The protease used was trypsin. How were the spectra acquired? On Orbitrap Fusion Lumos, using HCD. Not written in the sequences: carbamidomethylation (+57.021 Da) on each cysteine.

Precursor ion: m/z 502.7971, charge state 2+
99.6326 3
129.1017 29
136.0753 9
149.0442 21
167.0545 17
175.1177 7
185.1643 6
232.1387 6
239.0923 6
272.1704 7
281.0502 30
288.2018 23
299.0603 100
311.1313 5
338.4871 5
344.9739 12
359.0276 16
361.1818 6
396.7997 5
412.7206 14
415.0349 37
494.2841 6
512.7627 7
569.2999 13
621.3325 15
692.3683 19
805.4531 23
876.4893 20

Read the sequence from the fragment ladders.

In neutral form, the 2+ precursor at m/z 502.7971 has a mass of 1003.580 Da.

y series, read from the C-terminus, starting from water plus a proton (19.018):
y1 175.1177: +156.0999 = R
y2 232.1387: +57.0210 = G
y3 361.1818: +129.0431 = E
y5 621.3325: +260.1507 = a mass that would fit F + L/I
y6 692.3683: +71.0358 = A
y7 805.4531: +113.0848 = L/I
y8 876.4893: +71.0362 = A
Final y -> MH+: 128.10 = K

Together the steps give KALA{260.1507}EGR, with each open stretch written as its mass. Mass does not tell L from I, so L stands for either.

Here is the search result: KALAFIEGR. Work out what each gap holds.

260.1507 Da is FI, whose residues add up to 260.152.
Its calculated mass is 1003.581 Da, and the precursor gives 1003.580.

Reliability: 99%
Interpreted peaks:
175.1177	y1
232.1387	y2
361.1818	y3
621.3325	y5
692.3683	y6
805.4531	y7
876.4893	y8
494.2841	precursor-NH3^2+